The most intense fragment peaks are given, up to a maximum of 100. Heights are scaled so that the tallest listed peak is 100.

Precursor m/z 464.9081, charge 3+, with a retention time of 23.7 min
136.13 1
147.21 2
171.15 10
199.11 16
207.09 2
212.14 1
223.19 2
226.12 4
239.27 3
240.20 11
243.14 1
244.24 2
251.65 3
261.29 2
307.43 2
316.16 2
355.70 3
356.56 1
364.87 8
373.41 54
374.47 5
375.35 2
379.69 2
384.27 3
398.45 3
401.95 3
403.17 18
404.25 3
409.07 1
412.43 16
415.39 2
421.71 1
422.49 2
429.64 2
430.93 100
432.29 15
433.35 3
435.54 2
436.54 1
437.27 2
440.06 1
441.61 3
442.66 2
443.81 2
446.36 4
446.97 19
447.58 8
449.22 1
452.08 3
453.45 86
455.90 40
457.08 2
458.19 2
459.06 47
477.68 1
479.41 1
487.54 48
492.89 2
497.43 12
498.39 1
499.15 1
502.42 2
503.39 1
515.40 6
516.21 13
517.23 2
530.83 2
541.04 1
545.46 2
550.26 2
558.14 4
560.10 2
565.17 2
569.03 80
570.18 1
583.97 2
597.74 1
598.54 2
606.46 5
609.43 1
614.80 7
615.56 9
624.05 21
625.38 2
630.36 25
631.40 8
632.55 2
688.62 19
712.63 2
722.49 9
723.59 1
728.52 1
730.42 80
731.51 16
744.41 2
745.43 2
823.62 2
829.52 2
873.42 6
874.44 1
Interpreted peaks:
b2-NH3	240.20
y6(2+)	373.41
b3-NH3	403.17
b3-NH3 isotope	404.25
y7(2+)	430.93
b7(2+)	446.36
p-H2O(3+)	459.06
y8(2+)	487.54
y4	502.42
b4-NH3	516.21
b4-NH3 isotope	517.23
y9(2+)	569.03
b10(2+) or y10-H2O(2+)	624.05
b5-H2O	630.36
y6	745.43
b7-H2O	873.42
b7-H2O isotope	874.44
Possible sequences:
1) QQYLDNEKINK (almost certain, 99%)
Molecular formula: C60H97N17O21 | Monoisotopic mass: 1391.7045 Da | Error: -1.5 ppm | Bonds covered: 5 of 10 | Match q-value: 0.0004 | Precursor neutral mass: 1391.702 Da

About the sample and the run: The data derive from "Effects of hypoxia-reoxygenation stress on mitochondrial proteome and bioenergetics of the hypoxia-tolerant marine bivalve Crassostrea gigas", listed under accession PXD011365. Source organism: Magallana gigas. The peptides result from digestion with trypsin. Which fragmentation method? CID. Fragment m/z values are accurate only to about 0.5.